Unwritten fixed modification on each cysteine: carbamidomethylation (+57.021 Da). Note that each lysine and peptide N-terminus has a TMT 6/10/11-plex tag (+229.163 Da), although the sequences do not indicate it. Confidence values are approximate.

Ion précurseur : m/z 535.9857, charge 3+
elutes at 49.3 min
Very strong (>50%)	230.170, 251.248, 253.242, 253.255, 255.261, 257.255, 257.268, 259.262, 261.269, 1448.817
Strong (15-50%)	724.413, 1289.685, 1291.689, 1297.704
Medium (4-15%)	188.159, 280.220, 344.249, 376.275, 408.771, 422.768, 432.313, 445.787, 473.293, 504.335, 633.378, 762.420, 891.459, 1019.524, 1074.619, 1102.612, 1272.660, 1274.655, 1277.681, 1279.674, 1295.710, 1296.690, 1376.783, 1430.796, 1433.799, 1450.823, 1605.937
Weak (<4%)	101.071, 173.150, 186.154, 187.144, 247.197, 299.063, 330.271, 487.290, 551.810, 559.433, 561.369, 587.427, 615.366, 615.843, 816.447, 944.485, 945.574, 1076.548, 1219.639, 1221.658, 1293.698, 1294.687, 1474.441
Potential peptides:
#1 KQEEEQK, 90%
Theoretical neutral mass: 1604.9342 Da; Matched intensity: 15%; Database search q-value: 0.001; Source protein: Aspartate beta-hydroxylase (MGAL_10B069018, A0A8B6BDF7); Protein positions: 483-489; Organism: Mytilus galloprovincialis; Stretches of unproven order: none
Labelled peaks:
mz,ion
376.275,y1
504.335,y2
633.378,y3
762.420,y4
891.459,y5
1019.524,y6
587.427,b1
422.768,b3^2
487.290,b4^2
1102.612,b5
551.810,b5^2
615.843,b6^2
615.366,y3-H2O
559.433,a1
1074.619,a5
1605.937,p
101.071,immonium Q
230.170,whole tag

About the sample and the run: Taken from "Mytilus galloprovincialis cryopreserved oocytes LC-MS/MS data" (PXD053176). The sample was prepared from Mytilus galloprovincialis. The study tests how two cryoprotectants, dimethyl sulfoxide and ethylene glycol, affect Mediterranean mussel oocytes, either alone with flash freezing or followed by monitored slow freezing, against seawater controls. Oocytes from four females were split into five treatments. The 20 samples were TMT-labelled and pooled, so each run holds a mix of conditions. Sample conditions: material: oocytes; multiplexed conditions: seawater control, DMSO 1.5 M, ethylene glycol 1.5 M, each cryoprotectant with flash freezing or monitored slow freezing; fraction: 3. Enzyme used for proteolysis: trypsin. Mass spectrometer used: LTQ Orbitrap Elite.